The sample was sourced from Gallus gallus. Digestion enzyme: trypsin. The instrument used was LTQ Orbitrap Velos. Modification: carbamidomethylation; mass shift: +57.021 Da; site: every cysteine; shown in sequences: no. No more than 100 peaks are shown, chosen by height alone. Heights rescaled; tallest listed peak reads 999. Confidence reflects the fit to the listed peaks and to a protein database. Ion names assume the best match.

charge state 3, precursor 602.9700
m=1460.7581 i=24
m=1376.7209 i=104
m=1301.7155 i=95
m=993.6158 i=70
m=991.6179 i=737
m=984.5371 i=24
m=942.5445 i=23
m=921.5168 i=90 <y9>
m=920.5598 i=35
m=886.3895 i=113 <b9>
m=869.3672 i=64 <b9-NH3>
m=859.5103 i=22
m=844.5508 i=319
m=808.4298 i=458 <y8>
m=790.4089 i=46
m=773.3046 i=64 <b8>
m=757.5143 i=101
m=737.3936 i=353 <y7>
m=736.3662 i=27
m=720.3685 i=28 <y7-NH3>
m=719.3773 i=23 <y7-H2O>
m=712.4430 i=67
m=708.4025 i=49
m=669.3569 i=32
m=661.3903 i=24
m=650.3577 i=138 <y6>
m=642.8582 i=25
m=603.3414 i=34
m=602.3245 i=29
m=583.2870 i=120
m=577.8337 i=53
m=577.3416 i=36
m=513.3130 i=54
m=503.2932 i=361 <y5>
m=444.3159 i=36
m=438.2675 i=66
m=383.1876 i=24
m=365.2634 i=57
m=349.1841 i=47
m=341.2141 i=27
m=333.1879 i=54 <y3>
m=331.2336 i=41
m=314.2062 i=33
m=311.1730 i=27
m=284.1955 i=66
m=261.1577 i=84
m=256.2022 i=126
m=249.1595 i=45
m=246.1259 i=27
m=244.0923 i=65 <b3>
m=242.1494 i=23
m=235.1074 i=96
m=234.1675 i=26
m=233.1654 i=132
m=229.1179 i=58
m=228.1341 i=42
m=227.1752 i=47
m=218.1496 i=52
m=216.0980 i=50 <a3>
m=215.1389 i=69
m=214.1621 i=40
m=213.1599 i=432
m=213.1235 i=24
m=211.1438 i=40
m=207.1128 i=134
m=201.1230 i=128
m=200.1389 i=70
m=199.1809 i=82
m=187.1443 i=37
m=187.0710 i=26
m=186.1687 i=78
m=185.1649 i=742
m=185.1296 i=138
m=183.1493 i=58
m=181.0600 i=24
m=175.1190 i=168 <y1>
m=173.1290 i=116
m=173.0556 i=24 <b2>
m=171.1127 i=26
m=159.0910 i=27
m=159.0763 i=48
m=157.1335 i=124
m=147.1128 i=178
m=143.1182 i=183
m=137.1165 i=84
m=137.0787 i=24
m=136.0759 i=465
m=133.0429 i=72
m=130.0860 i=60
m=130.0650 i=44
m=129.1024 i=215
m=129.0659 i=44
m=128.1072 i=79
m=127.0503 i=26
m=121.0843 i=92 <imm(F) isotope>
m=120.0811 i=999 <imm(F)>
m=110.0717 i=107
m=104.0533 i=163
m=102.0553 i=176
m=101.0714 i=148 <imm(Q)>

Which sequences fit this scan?
GDADQATNILASFGLSAR [near certain, 99%]

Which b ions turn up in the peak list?
b2, b3, b8 and b9.

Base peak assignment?
m/z 120.0811 is labelled imm(F), which refers to the immonium ion of phenylalanine.